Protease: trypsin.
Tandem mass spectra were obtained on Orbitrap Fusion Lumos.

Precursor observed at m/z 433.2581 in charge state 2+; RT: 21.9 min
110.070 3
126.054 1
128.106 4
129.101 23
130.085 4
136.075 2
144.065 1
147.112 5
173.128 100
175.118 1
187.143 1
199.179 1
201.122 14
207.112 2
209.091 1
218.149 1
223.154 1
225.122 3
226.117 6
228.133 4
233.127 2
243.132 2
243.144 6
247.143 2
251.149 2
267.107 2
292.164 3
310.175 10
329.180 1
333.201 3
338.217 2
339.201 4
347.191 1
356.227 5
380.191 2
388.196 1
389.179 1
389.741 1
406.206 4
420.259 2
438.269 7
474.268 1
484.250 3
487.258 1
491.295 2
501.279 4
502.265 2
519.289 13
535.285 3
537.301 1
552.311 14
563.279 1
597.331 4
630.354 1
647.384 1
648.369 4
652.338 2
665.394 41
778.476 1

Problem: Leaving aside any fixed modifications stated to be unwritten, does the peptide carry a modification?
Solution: None.

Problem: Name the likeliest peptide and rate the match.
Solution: SILNKYK
Confidence: 99%

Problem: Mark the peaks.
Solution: y1-H2O+ (129.101), y1-NH3+ (130.085), Y immonium (136.075), y1+ (147.112), a2+ (173.128), b2+ (201.122), internal LN (228.133), internal NK (243.144), y2-H2O+ (292.164), y2+ (310.175), y5++ (333.201), internal LNK (356.227), y6++ (389.741), internal NKY (406.206), y3-H2O+ (420.259), y3+ (438.269), internal LNKY (519.289), y4-NH3+ (535.285), y4+ (552.311), y5-NH3+ (648.369), y5+ (665.394), y6+ (778.476)

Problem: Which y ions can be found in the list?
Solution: y1, y2, y3, y4, y5 and y6.

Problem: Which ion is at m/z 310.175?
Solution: For m/z 310.175, the assignment is y2+: the last 2 residues (YK), charge 1+.

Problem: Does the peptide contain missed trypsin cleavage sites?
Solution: 1 (after K5).

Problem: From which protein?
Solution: Roadblock/LAMTOR2 domain-containing protein (Fjoh_3216, A5FEX6), residues 112 to 118.